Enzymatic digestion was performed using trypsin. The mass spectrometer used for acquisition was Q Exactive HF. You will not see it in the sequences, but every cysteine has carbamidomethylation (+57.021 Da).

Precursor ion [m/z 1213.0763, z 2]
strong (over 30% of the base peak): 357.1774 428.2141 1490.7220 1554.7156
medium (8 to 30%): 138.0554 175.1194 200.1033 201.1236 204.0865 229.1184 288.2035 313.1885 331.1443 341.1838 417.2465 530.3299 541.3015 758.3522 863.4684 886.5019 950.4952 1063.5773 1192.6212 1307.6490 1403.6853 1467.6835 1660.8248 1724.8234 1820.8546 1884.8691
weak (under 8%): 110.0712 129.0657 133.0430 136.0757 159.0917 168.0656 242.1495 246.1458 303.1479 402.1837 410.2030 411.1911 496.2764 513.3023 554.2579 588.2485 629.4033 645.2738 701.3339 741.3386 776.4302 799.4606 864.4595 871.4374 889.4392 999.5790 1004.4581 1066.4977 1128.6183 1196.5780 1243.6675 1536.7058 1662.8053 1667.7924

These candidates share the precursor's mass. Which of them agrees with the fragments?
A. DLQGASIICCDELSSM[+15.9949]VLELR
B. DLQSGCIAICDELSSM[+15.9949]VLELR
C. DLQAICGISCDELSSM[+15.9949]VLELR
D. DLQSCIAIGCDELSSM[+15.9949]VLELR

C
In terms of matched b and y ions, the counts are 14 for A, 14 for B, 23 for C and 14 for D.

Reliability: 0.99
Labelled peaks: y1 +R (175.1194), y2 +L (288.2035), y3 +E (417.2465), y4 +L (530.3299), y5 +V (629.4033), y6 +M[+15.9949] (776.4302), y7 +S (863.4684), y8 +S (950.4952), y9 +L (1063.5773), y10 +E (1192.6212), y11 +D (1307.6490), y12 +C (1467.6835), y13 +S (1554.7156), y14 +I (1667.7924), y15 +G (1724.8234), y16 +C (1884.8691), b2 +DL (229.1184), b3 +Q (357.1774), b4 +A (428.2141), b5 +I (541.3015), b6 +C (701.3339), b7 +G (758.3522), b8 +I (871.4374), y4-NH3 (513.3023), y8-CH4SO (886.5019), y9-CH4SO (999.5790), y12-CH4SO (1403.6853), y13-CH4SO (1490.7220), y13-H2O (1536.7058), y15-CH4SO (1660.8248), y16-CH4SO (1820.8546), b4-H2O (410.2030), b4-NH3 (411.1911), a2 (201.1236), internal QA (200.1033), internal LQ (242.1495), internal LQA (313.1885), internal ICG (331.1443), internal AICG (402.1837), immonium C(cam) (133.0430)